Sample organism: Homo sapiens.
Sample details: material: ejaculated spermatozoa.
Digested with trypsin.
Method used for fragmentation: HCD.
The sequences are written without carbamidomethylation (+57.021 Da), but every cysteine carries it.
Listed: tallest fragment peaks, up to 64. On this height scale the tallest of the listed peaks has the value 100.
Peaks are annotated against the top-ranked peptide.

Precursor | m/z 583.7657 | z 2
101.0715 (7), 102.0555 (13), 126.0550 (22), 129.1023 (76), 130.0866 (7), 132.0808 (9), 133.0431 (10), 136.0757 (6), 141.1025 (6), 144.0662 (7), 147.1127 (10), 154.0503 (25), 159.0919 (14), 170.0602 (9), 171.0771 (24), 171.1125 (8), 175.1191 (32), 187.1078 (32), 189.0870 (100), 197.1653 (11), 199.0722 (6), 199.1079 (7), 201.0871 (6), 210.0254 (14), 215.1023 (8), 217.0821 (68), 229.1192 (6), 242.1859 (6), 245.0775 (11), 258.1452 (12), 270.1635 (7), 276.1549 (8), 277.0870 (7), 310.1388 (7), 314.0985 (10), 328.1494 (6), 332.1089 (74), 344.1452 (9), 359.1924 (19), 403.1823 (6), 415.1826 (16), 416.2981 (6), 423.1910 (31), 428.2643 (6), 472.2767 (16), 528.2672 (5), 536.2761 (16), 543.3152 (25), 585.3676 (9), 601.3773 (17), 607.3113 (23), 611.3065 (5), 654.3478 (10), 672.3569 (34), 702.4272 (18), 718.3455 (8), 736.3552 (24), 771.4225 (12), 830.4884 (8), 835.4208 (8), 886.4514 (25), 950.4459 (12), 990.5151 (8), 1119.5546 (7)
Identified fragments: y1 +K = 147.11, y2 +E = 276.15, y3 +M[Oxidation] = 423.19, y4 +L = 536.28, y5 +A = 607.31, y6 +E = 736.36, y7 +V = 835.42, y8 +D = 950.45, b2 +SE = 217.08, b3 +D = 332.11, y1-H2O = 129.10, y1-NH3 = 130.09, y2-H2O = 258.15, y3-CH4SO = 359.19, y4-CH4SO = 472.28, y5-CH4SO = 543.32, y6-CH4SO = 672.36, y6-H2O = 718.35, y7-CH4SO = 771.42, y8-CH4SO = 886.45, b2-H2O = 199.07, b3-H2O = 314.10, a2 = 189.09, int EDV = 344.15, int DVEA = 415.18, imm. E = 102.06
Best candidate: SEDVEALM[Oxidation]EK
Confidence: 0.99
Cleavages seen: 8 of 9
Protein: Dynein axonemal heavy chain 6 (DNAH6, Q9C0G6)
Location: 2724-2733
Organism: Homo sapiens
Observed mass: 1165.517 Da
Order taken from the database: S1-E2
Further peaks fit a co-eluting peptide: KIWPTECQTGQLKR, 3+, precursor 582.31. Ions: y1 = 175.12, b2 = 242.19, y3 = 416.30, b3 = 428.26, y5 = 601.38, y6 = 702.43, y7 = 830.49, y8 = 990.52, y9 = 1119.55